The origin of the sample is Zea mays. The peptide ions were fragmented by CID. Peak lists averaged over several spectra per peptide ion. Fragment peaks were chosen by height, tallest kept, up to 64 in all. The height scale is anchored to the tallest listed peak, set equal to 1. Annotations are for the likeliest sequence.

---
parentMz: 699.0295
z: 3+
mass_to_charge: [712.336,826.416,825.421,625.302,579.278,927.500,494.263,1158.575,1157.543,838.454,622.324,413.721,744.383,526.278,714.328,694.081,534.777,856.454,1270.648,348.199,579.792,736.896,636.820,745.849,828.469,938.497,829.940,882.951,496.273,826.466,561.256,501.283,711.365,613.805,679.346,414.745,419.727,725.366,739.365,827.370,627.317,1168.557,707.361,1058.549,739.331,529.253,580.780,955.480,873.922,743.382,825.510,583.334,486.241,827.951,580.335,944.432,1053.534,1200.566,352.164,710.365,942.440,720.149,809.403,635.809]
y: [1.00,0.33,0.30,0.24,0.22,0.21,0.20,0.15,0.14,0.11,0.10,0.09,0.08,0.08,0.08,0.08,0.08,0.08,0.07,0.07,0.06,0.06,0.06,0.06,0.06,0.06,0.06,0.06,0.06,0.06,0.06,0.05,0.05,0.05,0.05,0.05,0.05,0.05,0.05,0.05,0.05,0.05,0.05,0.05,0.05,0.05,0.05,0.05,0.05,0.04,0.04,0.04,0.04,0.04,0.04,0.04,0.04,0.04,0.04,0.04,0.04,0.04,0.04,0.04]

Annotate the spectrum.
419.727	b8-H2O^2+
494.263	y4
526.278	internal PSLDL
579.278	b11^2+
625.302	y5
627.317	b12-NH3^2+
635.809	b12^2+
712.336	y6
725.366	b7-H2O
743.382	b7
825.421	y7
828.469	a8
838.454	b8-H2O
856.454	b8
873.922	y16-H2O^2+
882.951	y16^2+
927.500	b9
938.497	y8
1053.534	y9
1157.543	b11
1168.557	y10
1270.648	b12

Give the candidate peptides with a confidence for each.
TTKPSLDLAN[Deamidated]DILSMFTAR
Match probability: 0.99
Other possibilities: none in contention